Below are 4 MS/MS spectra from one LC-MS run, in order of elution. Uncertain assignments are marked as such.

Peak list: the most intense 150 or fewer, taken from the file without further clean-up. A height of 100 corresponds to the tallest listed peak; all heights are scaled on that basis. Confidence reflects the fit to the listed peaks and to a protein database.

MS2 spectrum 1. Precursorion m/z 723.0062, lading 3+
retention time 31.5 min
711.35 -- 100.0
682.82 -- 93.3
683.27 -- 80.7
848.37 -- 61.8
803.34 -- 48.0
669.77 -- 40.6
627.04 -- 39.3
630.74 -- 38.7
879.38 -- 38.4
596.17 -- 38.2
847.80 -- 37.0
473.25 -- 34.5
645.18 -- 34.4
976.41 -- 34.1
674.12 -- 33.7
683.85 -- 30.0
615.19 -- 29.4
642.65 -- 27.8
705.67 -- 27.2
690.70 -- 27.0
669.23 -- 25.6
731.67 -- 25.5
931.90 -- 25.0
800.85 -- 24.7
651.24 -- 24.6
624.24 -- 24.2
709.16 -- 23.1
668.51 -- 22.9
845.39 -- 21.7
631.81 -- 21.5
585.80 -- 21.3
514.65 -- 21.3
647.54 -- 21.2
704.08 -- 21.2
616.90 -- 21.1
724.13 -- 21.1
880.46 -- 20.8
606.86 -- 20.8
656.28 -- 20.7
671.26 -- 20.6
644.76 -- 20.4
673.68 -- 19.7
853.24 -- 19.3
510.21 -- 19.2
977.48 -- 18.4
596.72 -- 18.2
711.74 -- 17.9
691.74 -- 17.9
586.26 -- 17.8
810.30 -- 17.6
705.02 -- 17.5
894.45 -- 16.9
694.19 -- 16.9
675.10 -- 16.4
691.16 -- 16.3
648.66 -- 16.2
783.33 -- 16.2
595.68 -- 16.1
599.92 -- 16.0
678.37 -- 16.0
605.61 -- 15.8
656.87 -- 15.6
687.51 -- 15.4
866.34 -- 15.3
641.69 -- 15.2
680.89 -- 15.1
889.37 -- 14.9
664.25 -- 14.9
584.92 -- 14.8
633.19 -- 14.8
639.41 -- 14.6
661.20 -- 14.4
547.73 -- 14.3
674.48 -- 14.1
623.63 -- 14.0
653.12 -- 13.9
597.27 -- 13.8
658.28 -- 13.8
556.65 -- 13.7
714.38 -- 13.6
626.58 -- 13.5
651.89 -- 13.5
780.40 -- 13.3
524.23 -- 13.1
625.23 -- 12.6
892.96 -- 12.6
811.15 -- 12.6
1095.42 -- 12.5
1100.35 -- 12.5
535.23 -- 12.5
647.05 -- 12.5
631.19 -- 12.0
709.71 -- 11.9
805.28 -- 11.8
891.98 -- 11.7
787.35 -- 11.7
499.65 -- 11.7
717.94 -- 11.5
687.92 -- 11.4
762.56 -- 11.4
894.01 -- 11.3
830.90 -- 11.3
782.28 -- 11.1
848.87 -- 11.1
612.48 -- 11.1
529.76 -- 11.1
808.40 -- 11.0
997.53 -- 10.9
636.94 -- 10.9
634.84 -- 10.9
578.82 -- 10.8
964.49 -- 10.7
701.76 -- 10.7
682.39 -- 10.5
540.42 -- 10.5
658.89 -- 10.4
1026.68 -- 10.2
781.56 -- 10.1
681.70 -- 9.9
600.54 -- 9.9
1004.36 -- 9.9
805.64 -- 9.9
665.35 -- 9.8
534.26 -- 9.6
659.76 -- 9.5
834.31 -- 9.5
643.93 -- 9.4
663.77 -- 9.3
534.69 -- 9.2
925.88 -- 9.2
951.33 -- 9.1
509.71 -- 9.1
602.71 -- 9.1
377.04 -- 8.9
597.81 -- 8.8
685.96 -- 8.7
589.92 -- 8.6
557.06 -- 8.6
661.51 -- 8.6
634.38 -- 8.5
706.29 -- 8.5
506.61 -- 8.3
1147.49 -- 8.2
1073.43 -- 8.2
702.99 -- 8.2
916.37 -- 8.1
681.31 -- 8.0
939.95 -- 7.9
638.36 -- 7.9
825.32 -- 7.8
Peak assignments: -
Putative peptide: unidentified

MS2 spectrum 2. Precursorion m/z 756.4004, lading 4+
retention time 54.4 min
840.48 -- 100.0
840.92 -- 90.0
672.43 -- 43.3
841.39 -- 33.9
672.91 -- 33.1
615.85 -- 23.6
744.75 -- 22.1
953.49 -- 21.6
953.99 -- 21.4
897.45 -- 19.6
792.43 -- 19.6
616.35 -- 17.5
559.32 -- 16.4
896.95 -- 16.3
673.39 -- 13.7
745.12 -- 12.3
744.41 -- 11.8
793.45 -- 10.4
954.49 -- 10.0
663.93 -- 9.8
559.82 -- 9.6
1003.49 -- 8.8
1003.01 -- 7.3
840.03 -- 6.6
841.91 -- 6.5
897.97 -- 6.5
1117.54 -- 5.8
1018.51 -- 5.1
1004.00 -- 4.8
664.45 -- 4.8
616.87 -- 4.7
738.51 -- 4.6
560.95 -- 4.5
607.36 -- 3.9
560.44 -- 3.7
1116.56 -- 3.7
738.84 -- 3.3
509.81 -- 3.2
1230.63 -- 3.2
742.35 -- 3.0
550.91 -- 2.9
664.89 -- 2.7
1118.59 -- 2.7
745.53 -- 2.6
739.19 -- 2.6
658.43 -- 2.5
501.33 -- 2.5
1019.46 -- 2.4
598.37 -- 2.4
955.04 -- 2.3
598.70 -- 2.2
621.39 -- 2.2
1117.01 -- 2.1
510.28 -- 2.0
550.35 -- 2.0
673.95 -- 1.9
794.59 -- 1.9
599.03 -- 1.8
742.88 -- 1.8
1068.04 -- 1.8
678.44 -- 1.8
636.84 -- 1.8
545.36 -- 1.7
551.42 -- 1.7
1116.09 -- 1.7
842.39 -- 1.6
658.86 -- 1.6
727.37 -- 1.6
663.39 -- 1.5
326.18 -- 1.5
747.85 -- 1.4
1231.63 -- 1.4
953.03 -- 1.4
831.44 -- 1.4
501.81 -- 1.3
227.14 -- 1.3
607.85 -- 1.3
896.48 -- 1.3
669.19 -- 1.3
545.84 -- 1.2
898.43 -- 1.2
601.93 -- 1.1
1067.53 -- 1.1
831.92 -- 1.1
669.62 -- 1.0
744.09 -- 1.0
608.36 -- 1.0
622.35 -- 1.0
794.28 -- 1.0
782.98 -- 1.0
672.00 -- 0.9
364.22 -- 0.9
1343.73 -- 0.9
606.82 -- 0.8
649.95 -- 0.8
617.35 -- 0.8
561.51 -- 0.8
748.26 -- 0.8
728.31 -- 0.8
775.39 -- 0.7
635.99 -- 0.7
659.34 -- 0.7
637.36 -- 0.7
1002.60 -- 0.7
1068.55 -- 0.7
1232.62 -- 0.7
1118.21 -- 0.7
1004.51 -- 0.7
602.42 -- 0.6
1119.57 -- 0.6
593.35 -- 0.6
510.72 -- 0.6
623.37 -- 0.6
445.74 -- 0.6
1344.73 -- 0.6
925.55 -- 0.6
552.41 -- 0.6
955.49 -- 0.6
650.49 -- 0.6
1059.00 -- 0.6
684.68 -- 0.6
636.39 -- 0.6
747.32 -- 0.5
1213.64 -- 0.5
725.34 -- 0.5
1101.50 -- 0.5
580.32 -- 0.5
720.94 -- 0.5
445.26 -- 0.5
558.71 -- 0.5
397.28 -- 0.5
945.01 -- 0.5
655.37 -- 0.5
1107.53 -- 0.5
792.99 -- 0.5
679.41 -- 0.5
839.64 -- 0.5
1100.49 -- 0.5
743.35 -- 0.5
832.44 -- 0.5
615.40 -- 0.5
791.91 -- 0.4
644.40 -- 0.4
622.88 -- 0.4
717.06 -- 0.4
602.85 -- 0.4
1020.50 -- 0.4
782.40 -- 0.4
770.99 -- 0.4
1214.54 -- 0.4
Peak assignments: y13^2 (658.43), y15^2 (742.35), y17^2 (840.48), y18^2 (897.45), y19^2 (953.49), y20^2 (1003.49), y22^3 (744.75), b6 (621.39), b8 (792.43), b10 (1018.51), b10^2 (509.81), b11 (1117.54), b11^2 (559.32), b12 (1230.63), b12^2 (615.85), b13^2 (672.43), b6 iso1 (622.35), b10 iso1 (1019.46), b12 iso1 (1231.63)
Putative peptide: HIADLAGNPEVILPVPAFNVIN(deam)GGSHAGNK
Assignment confidence: tentative, 50%
Runners-up: HIADLAGNPEVILPVPAFN(deam)VINGGSHAGNK - speculative, 35%

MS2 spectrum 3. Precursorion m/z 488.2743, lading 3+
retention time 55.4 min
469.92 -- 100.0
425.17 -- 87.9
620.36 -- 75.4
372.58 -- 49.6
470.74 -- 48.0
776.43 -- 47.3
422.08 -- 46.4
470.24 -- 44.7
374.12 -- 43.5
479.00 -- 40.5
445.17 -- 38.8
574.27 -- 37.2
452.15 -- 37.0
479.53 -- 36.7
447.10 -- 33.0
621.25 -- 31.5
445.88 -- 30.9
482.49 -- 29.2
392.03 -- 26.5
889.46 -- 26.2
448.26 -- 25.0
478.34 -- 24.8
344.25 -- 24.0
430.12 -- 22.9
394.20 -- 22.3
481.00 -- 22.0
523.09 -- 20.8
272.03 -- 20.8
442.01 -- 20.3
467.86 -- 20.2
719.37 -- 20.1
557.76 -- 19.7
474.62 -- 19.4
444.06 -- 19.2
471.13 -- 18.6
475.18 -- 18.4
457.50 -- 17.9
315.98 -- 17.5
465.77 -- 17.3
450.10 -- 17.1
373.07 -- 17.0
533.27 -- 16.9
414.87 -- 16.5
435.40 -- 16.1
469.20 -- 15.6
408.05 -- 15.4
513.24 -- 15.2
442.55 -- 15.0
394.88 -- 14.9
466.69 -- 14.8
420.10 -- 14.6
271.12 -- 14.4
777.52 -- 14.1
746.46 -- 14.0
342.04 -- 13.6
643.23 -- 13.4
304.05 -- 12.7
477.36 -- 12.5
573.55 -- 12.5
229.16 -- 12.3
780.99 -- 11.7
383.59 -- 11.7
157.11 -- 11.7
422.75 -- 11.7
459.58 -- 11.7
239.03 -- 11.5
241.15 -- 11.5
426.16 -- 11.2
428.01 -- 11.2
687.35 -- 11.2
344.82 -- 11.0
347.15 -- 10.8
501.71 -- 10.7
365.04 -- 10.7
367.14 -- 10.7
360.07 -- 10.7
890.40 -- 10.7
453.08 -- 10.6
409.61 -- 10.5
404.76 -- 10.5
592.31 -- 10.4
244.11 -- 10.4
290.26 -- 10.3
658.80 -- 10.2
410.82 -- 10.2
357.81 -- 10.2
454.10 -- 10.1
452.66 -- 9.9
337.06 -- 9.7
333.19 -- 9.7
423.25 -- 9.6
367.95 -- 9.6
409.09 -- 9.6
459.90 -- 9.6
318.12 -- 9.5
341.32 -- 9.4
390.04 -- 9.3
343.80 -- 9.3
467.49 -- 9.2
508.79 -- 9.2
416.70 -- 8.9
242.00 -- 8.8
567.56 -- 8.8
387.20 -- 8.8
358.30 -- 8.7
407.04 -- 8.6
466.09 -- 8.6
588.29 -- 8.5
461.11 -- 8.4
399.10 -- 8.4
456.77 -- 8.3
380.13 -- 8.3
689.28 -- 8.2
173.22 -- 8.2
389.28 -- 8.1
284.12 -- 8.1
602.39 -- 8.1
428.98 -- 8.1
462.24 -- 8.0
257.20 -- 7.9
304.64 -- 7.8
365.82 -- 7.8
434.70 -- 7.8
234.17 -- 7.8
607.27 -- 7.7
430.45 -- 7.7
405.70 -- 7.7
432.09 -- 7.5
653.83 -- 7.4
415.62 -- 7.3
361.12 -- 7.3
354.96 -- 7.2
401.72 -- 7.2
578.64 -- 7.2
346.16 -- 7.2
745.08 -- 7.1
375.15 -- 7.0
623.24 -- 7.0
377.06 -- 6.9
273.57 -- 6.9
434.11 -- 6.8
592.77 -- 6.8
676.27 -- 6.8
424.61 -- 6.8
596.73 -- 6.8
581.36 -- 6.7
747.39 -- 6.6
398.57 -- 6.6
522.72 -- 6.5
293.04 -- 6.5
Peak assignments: y4 (420.10), y5 (533.27), y6 (620.36), y7 (719.37), y8 (776.43), y9 (889.46), y9^2 (445.17), b4 (390.04), b6 (574.27), b7 (687.35), b7^2 (344.25), b8^2 (372.58), b9^2 (422.08), b10^2 (465.77), y6 iso1 (621.25), y8 iso1 (777.52), y9 iso1 (890.40)
Putative peptide: FGANAILGVSLAVCK
Assignment confidence: firm, 99%
Calculated mass: 1461.8014 Da
Precursor error: -0.2 ppm
Order taken from the database: F1-N4, A5-I6, A12-K15

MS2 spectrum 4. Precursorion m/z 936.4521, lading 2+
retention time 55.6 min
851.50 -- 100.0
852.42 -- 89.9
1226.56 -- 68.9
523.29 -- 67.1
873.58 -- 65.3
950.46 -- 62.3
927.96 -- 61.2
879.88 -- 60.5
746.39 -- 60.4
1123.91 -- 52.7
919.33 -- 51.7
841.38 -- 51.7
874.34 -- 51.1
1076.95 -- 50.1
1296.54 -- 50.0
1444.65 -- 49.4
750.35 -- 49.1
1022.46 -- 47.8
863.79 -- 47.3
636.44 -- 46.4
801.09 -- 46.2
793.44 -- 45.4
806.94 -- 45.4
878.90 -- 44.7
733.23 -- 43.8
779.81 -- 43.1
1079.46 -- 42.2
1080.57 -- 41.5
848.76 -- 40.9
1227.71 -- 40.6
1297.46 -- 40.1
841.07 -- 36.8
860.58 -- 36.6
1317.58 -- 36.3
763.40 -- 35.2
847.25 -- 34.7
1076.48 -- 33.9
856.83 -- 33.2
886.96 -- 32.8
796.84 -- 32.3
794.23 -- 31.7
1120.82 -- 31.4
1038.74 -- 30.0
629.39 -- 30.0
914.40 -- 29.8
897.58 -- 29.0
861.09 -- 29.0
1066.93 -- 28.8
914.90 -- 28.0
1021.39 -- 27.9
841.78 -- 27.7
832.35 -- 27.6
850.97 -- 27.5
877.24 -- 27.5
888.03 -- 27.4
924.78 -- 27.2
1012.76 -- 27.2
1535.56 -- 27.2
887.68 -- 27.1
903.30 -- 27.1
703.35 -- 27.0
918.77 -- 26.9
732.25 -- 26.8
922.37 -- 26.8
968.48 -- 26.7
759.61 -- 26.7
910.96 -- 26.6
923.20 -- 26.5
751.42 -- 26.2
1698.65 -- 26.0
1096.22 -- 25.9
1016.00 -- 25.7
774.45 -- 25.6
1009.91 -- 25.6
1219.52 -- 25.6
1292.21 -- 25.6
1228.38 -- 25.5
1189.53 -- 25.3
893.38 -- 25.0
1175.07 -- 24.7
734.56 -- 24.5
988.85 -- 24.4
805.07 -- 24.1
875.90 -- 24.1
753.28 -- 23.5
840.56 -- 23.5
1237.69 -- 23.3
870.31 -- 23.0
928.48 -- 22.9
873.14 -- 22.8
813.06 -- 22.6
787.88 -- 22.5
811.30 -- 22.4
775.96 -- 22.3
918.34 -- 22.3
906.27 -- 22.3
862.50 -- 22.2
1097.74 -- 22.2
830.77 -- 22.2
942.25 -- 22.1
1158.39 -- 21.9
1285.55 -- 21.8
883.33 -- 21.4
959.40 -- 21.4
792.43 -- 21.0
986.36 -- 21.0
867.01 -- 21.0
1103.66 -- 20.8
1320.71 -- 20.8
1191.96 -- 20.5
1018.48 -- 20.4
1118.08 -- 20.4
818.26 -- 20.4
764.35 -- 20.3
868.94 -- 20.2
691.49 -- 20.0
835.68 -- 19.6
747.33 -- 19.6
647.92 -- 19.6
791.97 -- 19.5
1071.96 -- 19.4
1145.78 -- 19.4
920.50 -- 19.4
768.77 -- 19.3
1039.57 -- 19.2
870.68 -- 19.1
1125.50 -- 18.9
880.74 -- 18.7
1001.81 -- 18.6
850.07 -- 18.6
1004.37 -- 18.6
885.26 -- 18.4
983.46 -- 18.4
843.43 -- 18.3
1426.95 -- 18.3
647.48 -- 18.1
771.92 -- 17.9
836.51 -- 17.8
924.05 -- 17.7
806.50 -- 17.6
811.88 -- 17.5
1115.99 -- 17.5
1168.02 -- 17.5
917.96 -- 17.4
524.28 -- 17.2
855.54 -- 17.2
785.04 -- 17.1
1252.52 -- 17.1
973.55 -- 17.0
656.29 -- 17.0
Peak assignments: y4 (523.29), y5 (636.44), y6 (750.35), y7 (851.50), y8 (950.46), y9 (1079.46), y11 (1296.54), b7 (793.44), b8 (922.37), b9 (1021.39), b11-17 (1219.52), y4 iso1 (524.28), y6 iso1 (751.42), y11 iso1 (1297.46)
Putative peptide: SLDLFNCEVTNLNAYR
Assignment confidence: good, 90%
Calculated mass: 1870.8883 Da
Precursor error: +0.7 ppm
Order taken from the database: S1-F5, N6-C7, N13-R16

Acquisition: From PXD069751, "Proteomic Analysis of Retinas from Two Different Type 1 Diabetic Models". The sample material stems from Mus musculus. Experimental condition: material: retina. Protease used: trypsin. The mass spectrometer used was Orbitrap Eclipse, with CID as the fragmentation method. Fragments were measured at unit resolution, so match them within 0.5 m/z.